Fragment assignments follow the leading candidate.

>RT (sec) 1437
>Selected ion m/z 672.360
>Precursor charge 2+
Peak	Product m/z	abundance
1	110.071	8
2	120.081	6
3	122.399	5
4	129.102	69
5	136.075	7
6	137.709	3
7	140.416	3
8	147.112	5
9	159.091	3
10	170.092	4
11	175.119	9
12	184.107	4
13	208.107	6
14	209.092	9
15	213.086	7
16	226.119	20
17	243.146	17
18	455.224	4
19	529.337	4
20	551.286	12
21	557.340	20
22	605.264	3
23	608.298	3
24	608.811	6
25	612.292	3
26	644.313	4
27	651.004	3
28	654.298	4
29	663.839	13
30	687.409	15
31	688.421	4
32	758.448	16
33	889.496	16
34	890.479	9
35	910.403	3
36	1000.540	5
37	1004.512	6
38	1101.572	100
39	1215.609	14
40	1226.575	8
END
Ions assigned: y1 = 175.12, PD internal = 213.09, b2-NH3 = 226.12, b2 = 243.15, b4 = 455.22, y5 = 529.34, y11(2+) = 551.29, y12(2+) = 608.30, precursor-NH3(2+) = 663.84, y7 = 687.41, y8 = 758.45, y9 = 889.50, y10 = 1004.51, y11 = 1101.57, y12 = 1215.61
Hits:
#1 KNPDMASAVAAIR (confidence 99%)
Modified residues: none
Molecular formula: C56H98N18O18S
Theoretical neutral mass: 1342.7027 Da
Cleavages seen: 8 of 12
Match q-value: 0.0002
Stretches of unproven order: S7-A8, V9-I12

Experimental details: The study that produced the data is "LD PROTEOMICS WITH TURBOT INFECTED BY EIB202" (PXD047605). Taxon: Scophthalmus maximus. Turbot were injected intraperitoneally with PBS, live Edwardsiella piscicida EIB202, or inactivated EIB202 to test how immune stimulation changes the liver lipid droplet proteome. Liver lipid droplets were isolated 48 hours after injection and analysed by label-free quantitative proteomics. Sample conditions: material: liver lipid droplets; time: 48 hours post-injection; treatment: PBS injection (control). The protease here was trypsin. The instrument was Q Exactive HF, and the fragmentation method was HCD.